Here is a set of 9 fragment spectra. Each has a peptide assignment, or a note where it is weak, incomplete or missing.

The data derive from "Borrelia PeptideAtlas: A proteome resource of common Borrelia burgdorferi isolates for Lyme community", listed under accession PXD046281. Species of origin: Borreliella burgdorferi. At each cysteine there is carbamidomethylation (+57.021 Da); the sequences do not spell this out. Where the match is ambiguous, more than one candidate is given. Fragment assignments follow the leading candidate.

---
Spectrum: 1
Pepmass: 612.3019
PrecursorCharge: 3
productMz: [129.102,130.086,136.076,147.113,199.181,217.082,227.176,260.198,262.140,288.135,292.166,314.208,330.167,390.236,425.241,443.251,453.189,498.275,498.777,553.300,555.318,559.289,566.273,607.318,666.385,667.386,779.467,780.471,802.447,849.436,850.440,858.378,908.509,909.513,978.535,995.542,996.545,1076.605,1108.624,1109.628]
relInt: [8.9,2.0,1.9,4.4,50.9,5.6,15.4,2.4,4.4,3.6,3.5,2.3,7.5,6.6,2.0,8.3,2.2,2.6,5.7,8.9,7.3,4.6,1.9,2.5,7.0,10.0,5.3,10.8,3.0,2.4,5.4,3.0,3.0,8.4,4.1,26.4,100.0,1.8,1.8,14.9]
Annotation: no ion series assigned
Proposed sequence: no reliable match

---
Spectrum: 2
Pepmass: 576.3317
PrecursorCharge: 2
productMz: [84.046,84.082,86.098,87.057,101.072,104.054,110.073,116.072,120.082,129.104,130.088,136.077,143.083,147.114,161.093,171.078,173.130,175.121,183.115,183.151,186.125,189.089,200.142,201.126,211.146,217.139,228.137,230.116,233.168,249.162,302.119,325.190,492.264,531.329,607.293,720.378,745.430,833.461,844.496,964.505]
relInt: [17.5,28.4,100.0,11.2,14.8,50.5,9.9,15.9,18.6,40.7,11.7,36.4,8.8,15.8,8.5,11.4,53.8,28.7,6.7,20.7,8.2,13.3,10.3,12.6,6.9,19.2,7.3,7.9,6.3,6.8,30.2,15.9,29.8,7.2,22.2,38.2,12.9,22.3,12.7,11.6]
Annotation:
ion	m/z
y1	147.114
b2	211.146
b5	607.293
b6	720.378
b7	833.461
y1-H2O	129.104
y1-NH3	130.088
y2-H2O	200.142
y2-NH3	201.126
a2	183.151
Imm-K-NH3	84.082
Imm-L/I	86.098
Proposed sequence: PLT[Phospho]SKLLTAK (confidence 0.55) or PLTS[Phospho]KLLTAK (confidence 0.45)
Localization is not certain.

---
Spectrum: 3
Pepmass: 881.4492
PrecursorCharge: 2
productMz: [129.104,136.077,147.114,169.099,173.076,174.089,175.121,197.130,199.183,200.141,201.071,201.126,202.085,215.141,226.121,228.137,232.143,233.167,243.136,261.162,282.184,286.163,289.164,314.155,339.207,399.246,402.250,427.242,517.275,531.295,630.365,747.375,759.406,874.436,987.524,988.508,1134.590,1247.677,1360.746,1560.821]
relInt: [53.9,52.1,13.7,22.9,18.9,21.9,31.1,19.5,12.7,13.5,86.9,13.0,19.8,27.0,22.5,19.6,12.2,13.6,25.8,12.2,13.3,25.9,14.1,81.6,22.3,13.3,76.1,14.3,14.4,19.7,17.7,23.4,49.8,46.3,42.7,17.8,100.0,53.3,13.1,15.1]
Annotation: no ion series assigned
Proposed sequence: none found

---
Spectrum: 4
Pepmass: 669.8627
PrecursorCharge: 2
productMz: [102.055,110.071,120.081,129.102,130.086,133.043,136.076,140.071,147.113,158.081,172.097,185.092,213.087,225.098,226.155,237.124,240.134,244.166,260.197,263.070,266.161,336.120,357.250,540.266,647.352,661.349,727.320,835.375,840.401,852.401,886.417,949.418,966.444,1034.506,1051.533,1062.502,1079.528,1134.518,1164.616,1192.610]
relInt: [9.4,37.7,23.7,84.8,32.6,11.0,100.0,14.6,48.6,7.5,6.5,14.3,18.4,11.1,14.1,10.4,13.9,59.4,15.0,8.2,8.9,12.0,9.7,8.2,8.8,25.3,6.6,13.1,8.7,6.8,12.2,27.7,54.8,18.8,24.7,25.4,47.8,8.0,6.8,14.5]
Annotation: no ion series assigned
Proposed sequence: unidentified

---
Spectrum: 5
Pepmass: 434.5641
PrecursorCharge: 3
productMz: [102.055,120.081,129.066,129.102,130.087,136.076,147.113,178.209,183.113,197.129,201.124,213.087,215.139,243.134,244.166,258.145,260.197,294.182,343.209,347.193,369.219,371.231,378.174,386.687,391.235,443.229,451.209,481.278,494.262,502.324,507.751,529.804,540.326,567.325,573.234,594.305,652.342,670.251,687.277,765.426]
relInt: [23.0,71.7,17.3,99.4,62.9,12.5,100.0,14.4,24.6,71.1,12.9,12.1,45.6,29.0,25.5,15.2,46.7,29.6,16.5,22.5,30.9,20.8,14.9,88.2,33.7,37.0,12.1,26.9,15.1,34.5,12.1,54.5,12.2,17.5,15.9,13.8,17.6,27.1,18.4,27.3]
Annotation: no ion series assigned
Proposed sequence: none found

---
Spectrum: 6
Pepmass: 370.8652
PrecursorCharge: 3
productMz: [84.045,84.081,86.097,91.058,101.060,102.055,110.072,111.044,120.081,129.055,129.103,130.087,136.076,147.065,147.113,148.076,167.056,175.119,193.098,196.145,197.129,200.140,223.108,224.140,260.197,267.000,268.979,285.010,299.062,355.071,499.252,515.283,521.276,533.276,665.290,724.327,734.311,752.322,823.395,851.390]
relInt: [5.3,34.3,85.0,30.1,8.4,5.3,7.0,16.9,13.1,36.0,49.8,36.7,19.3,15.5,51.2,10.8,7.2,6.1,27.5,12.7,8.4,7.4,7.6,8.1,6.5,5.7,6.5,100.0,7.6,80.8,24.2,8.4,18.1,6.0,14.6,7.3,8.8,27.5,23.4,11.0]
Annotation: no ion series assigned
Proposed sequence: no confident match

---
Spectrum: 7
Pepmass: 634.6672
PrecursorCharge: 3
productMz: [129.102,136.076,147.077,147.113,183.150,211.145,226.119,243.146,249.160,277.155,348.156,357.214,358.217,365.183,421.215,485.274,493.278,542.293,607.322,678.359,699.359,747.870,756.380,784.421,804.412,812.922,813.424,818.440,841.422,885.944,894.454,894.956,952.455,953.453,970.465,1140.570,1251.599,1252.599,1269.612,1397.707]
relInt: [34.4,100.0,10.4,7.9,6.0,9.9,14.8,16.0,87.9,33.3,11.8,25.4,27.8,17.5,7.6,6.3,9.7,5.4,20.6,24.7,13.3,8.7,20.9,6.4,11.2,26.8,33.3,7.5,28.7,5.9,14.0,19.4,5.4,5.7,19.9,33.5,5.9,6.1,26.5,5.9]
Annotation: no ion series assigned
Proposed sequence: not identified

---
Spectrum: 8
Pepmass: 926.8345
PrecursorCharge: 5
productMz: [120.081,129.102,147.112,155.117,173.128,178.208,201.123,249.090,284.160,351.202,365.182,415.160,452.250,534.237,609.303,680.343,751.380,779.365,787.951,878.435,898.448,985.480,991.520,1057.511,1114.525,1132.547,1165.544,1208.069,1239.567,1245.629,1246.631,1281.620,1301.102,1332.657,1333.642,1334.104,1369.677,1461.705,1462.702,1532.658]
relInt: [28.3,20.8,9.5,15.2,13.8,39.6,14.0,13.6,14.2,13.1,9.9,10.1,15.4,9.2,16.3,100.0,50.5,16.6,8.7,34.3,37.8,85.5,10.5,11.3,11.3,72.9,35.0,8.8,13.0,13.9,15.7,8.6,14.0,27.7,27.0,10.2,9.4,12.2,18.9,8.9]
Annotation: no ion series assigned
Proposed sequence: unassigned

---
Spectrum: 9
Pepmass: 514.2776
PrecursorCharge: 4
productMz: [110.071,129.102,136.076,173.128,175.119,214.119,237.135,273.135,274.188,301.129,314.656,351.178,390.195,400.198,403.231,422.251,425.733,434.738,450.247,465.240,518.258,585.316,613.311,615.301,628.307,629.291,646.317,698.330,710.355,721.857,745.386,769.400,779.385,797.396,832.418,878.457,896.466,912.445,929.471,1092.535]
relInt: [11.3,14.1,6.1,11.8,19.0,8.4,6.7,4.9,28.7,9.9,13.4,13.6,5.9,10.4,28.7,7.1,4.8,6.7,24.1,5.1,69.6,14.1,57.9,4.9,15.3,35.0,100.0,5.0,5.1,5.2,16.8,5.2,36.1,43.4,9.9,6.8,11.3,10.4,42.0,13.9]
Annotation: no ion series assigned
Proposed sequence: no confident match